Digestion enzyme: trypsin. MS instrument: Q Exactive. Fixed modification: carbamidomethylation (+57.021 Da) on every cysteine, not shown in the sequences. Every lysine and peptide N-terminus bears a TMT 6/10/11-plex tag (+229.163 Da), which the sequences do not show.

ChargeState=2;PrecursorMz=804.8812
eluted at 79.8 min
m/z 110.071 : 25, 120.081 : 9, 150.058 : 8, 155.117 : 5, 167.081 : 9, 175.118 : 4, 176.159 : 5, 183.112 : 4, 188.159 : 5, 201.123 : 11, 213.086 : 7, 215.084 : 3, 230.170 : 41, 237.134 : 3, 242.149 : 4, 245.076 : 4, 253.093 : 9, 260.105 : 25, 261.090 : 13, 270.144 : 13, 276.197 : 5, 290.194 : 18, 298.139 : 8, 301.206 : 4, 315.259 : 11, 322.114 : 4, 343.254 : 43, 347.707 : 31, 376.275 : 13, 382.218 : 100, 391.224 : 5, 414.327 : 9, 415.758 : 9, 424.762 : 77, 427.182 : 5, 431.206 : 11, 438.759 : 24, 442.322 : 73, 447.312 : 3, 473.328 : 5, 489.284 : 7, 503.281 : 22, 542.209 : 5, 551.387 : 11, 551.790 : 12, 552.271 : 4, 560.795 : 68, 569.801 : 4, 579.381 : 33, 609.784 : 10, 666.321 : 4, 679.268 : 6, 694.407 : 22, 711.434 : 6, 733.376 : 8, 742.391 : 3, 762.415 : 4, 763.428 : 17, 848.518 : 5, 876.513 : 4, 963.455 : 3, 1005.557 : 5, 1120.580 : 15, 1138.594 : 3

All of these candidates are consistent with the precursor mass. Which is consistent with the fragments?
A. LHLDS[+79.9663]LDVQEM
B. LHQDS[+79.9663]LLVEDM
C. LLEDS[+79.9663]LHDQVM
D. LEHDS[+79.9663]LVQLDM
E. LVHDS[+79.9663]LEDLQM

Candidate E.

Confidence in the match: 0.99
Fragment matches:
  150.058 y1
  343.254 b1
  442.322 b2
  579.381 b3
  694.407 b4
  431.206 b5++
  552.271 b7++
  609.784 b8++
  666.321 b9++
  260.105 y2-H2O
  261.090 y2-NH3
  763.428 b5-H3PO4
  382.218 b5-H3PO4++
  876.513 b6-H3PO4
  438.759 b6-H3PO4++
  1005.557 b7-H3PO4
  503.281 b7-H3PO4++
  1120.580 b8-H3PO4
  560.795 b8-H3PO4++
  315.259 a1
  414.327 a2
  551.387 a3
  237.134 VH internal
  242.149 LQ internal
  245.076 ED internal
  253.093 HD internal
  110.071 imm. H
  230.170 tag ion